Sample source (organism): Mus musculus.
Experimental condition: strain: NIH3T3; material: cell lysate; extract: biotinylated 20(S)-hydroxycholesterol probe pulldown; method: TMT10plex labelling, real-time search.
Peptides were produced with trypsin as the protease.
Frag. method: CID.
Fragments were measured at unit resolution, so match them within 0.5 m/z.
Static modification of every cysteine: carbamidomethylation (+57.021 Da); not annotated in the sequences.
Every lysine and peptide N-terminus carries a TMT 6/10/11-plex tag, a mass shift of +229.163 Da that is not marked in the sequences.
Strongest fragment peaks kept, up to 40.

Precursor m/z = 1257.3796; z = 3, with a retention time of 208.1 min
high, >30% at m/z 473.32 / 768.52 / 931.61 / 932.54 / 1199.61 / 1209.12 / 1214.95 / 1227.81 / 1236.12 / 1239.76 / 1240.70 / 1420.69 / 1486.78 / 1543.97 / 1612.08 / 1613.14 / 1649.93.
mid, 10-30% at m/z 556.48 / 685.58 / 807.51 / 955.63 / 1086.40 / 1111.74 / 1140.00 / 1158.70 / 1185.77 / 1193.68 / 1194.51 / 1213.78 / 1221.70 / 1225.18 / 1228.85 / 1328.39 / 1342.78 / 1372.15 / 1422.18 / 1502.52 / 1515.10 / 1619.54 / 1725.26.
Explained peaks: y2 (473.32) | y4 (685.58) | y9 (1515.10) | y10 (1612.08) | y11 (1725.26) | y15 2+ (1086.40) | y18 2+ (1214.95) | y20 2+ (1328.39) | y22 2+ (1420.69) | b3 (556.48) | b5 (768.52) | b10 (1342.78) | b6 or b15 2+ (931.61) | y21 2+ or b21 2+ (1372.15) | y10 isotope (1613.14)
Peptide matches:
- NPDVLYPSLNIGSFDLAIPEKIDDLVPK 90%
Mods: only the fixed ones
Chemical formula: C166[13C]12H284N35[15N]3O50
Calculated monoisotopic mass: 3769.1162 Da
Mass error: +0.2 ppm
Intensity explained: 40%
Protein match: Alpha-1,3/1,6-mannosyltransferase ALG2 (Alg2, Q9DBE8)
Protein positions: 195-222
Species: Mus musculus
Neutral mass: 3769.117 Da